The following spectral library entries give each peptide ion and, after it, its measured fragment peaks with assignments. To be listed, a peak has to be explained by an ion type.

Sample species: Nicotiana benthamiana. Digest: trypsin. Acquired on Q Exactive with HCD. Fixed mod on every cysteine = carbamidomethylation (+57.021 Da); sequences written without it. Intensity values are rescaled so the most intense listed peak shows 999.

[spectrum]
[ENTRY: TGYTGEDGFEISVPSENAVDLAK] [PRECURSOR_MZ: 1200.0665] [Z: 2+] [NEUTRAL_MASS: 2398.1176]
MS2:
218.147 : 20 y2
265.116 : 12 internal-YT
288.117 : 18 internal-TGE
322.139 : 53 b3
331.233 : 33 y3
334.137 : 12 internal-GFE
403.144 : 36 internal-TGED
405.175 : 25 b4-H2O
423.189 : 32 b4
428.175 : 19 internal-PSEN
446.260 : 81 y4
462.195 : 15 b5-H2O
480.205 : 17 b5
499.212 : 24 internal-PSENA
545.327 : 38 y5
581.254 : 20 a6
591.236 : 42 b6-H2O
598.282 : 35 internal-PSENAV
609.249 : 47 b6
616.362 : 24 y6
696.283 : 24 a7
706.266 : 31 b7-H2O
724.277 : 69 b7
730.416 : 51 y7
763.284 : 46 b8-H2O
781.301 : 26 b8
859.455 : 18 y8
900.374 : 31 a9
910.353 : 68 b9-H2O
928.365 : 58 b9
946.483 : 28 y9
1025.534 : 36 y10-H2O
1026.508 : 33 y10-NH3
1029.417 : 16 a10
1039.396 : 63 b10-H2O
1043.534 : 999 y10
1057.408 : 100 b10
1142.608 : 116 y11
1152.478 : 50 b11-H2O
1170.491 : 68 b11
1191.052 : 16 prec-H2O++
1211.617 : 13 y12-H2O
1229.634 : 411 y12
1239.519 : 50 b12-H2O
1257.521 : 21 b12
1338.579 : 51 b13-H2O
1342.718 : 162 y13
1356.594 : 24 b13
1453.755 : 13 y14-H2O
1454.750 : 19 y14-NH3
1471.757 : 134 y14
1618.819 : 36 y15
1675.854 : 97 y16
1790.875 : 64 y17
1919.898 : 11 y18
1976.957 : 33 y19
ID confidence: 99%

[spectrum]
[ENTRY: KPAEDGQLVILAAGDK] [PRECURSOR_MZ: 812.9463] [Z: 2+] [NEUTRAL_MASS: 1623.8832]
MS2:
209.128 : 137 b2-NH3
226.155 : 562 b2
262.138 : 243 y2
279.181 : 225 b3-H2O
297.190 : 133 b3
319.161 : 796 y3
390.197 : 999 y4
413.168 : 326 internal-PAED
426.235 : 204 b4
461.235 : 937 y5
526.303 : 304 b10++
541.264 : 472 b5
574.322 : 815 y6
598.278 : 149 b6
687.403 : 568 y7
748.898 : 810 y15++
749.398 : 985 y15++ 13C
786.471 : 464 y8
899.568 : 295 y9
938.494 : 886 b9
1051.586 : 781 b10
1084.642 : 655 y11
1164.664 : 472 b11
1199.664 : 548 y12
1235.692 : 305 b12
1306.737 : 245 b13
1328.707 : 576 y13
1399.737 : 620 y14
1496.804 : 714 y15
ID confidence: 99%

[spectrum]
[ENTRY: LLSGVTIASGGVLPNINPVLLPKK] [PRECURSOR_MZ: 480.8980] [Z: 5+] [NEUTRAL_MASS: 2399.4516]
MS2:
199.181 : 587 a2
202.081 : 124 internal-SGG
214.118 : 242 internal-GGV
227.174 : 320 b2
244.129 : 231 internal-SGV
275.205 : 130 y2
301.149 : 229 internal-SGGV
325.187 : 298 internal-LPN
357.212 : 137 internal-LSGV
372.260 : 999 y3
397.775 : 113 y7++
439.227 : 546 internal-PNIN
485.345 : 305 y4
553.336 : 250 b6-H2O
571.348 : 250 b6
598.431 : 531 y5
616.887 : 722 y11++
684.436 : 124 b7
794.547 : 887 y7
908.594 : 376 y8
938.527 : 151 b11-H2O
956.534 : 138 b11
1021.676 : 260 y9
1135.718 : 141 y10
1232.766 : 126 y11
ID confidence: 99%

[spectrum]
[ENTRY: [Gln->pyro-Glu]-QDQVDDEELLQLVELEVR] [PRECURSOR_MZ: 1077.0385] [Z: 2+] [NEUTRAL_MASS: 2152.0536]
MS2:
175.119 : 266 y1
242.149 : 63 internal-LQ
244.092 : 68 internal-DQ
259.091 : 47 internal-EE
274.187 : 320 y2
327.131 : 71 a3
342.202 : 55 internal-LVE
355.125 : 999 b3
372.177 : 65 internal-EEL
374.118 : 86 internal-DEE
403.230 : 308 y3
426.197 : 332 a4
454.193 : 621 b4
459.170 : 50 internal-VDDE
489.145 : 167 internal-DDEE
516.314 : 311 y4
569.220 : 268 b5
645.355 : 786 y5
684.249 : 276 b6
744.424 : 544 y6
813.290 : 339 b7
857.508 : 600 y7
924.321 : 91 b8-H2O
942.332 : 474 b8
967.562 : 69 y8-H2O
968.541 : 75 y8-NH3
985.570 : 731 y8
1055.413 : 256 b9
1098.649 : 797 y9
1168.501 : 79 b10
1211.740 : 372 y10
1340.787 : 320 y11
1469.812 : 120 y12
1584.842 : 184 y13
1699.879 : 240 y14
ID confidence: 99%

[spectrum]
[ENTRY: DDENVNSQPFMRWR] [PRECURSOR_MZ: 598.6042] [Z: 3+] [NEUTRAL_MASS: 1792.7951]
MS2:
159.091 : 39 W immonium
175.119 : 160 y1
186.124 : 52 internal-NV-CO
202.082 : 43 internal-NS
203.066 : 240 a2
214.118 : 41 internal-NV
216.098 : 46 internal-SQ
217.082 : 40 internal-DE-CO
226.082 : 67 internal-EN-H2O
231.061 : 343 b2
244.092 : 98 internal-EN
245.076 : 45 internal-DE
342.094 : 54 b3-H2O
360.104 : 99 b3
446.734 : 192 y6++
456.136 : 32 b4-H2O
457.123 : 39 b4-NH3
474.147 : 88 b4
510.766 : 48 y7++
554.279 : 279 y8++
573.211 : 55 b5
602.299 : 46 y9-H2O++
602.790 : 163 y9-NH3++
611.301 : 999 y9++
652.324 : 37 y10-NH3++
660.835 : 517 y10++
709.342 : 144 y11-NH3++
717.856 : 601 y11++
773.376 : 120 y12-H2O++
773.867 : 191 y12-NH3++
782.375 : 334 y12++
839.892 : 33 y13++
875.435 : 201 y6-NH3
892.469 : 63 y6
ID confidence: 99%